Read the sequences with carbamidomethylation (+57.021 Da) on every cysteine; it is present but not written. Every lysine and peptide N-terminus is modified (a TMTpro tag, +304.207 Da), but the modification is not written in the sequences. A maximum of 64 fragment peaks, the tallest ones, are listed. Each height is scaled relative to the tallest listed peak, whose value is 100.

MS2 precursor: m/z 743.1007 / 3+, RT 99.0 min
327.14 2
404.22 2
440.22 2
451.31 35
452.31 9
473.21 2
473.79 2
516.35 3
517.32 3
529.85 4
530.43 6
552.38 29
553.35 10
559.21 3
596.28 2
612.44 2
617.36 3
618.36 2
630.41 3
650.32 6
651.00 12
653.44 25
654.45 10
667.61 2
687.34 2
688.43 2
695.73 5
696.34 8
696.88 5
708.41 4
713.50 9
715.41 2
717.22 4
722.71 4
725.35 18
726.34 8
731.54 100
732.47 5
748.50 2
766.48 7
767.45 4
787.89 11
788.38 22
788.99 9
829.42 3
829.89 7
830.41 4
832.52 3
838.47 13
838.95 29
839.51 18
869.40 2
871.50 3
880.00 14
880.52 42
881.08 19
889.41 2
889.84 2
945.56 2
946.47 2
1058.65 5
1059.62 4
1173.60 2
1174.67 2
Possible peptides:
1. VILSDLIDCGALTTK (confidence 99%)
PTMs: only the fixed ones
Mass error: +0.5 ppm
Share of listed intensity explained: 56%
Bonds covered: 12 of 14
From protein: Multi-component regulatory system-3 (KY5_7162, A0A291QK35)
Protein positions: 84-98
Precursor neutral mass: 2226.280 Da
Order not shown by the fragments: S4-D5, C9-G10
Peak annotations:
404.22: b1
451.31: y1
452.31: y1 13C
517.32: b2
529.85: b7 2+
552.38: y2
553.35: y2 13C
630.41: b3
653.44: y3
654.45: y3 13C
696.34: b10 2+
731.54: b11 2+
748.50: y4-H2O
766.48: y4
767.45: y4 13C
788.38: b12 2+
832.52: b5
838.95: b13 2+
880.00: b14-H2O 2+
945.56: b6
1058.65: b7
1173.60: b8

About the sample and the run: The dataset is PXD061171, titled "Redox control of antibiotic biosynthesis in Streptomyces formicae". Organism: Streptomyces formicae. Sample details: material: whole-cell biomass; medium: SFM agar; time: 5 days growth. Proteins were digested with trypsin. Spectra were recorded on Orbitrap Eclipse using CID fragmentation. Fragment masses are of low resolution, good to about 0.5 m/z.